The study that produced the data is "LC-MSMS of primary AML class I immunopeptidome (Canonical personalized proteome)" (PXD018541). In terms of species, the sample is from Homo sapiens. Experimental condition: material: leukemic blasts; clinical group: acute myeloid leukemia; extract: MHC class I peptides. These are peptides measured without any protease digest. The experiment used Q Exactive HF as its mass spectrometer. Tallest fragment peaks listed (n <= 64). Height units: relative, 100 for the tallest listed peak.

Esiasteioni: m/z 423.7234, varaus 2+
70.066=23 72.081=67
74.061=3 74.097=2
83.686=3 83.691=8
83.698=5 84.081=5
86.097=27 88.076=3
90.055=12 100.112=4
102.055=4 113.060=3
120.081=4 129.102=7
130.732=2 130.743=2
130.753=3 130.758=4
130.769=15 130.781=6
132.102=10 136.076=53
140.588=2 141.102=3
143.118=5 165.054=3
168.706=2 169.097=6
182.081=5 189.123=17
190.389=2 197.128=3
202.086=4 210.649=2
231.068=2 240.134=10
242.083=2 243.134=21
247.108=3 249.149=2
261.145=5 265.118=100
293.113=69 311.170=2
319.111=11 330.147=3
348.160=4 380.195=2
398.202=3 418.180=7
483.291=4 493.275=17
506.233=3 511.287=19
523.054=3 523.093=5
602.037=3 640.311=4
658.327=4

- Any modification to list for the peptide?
  Yes. What should be reported: oxidation on M7.

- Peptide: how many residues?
  Peptide length = 9 residues.

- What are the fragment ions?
  y(1): 90.055
y(2): 189.123
b(2): 169.097
b(3): 240.134
b(4): 311.170
b(5): 398.202
b(6): 511.287
b(7): 658.327
b(5)-18: 380.195
b(6)-18: 493.275
b(7)-18: 640.311
a(2): 141.102
a(6): 483.291
int(SIM[Oxidation]-18): 330.147
int(SIM[Oxidation]): 348.160
immonium P: 70.066
immonium V: 72.081
immonium L/I: 86.097

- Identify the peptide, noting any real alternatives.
  APAASIM[Oxidation]VA (0.99)

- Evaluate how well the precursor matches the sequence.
  Calculated m/z 423.7231 implies an error of +0.7 ppm.

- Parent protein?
  Phospholipid phosphatase-related protein type 3 (PLPPR3, Q6T4P5), residues 83 to 91.

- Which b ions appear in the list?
  b2, b3, b4, b5, b6 and b7.